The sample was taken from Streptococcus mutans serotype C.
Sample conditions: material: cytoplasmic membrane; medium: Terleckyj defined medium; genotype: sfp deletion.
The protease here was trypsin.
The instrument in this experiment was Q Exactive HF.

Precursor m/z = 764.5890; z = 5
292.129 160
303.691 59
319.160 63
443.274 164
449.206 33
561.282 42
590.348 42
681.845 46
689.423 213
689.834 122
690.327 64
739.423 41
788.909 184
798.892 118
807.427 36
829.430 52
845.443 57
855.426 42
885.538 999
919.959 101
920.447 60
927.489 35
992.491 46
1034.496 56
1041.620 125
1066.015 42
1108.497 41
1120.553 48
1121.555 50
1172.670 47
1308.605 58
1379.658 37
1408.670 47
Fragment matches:
319.16,y3
561.28,y5
690.33,y6
1034.50,y9
681.85,y12^2
798.89,y14^2
855.43,y15^2
919.96,y16^2
788.91,b15^2
845.44,b16^2
ID: VVGQGTHKELLANNDIYQEIAYSQLSKEELEN(deam)GK
ID confidence: 85%
Close rivals: none of these, 15%
PTMs: deamidation on N32 | Calculated monoisotopic mass: 3817.9010 Da | Intensity explained: 23% | Backbone bonds with an ion: 10 of 33 | Source protein: ABC transporter ATP-binding protein (IGS65_003585, A0AAX1K4C0) | Position in protein: 567-600 | Protein's organism: Streptococcus mutans | Order taken from the database: V1-D15, Y17-Q18, A21-Y22, S23-L25, S26-E28, L30-E31, N32-K34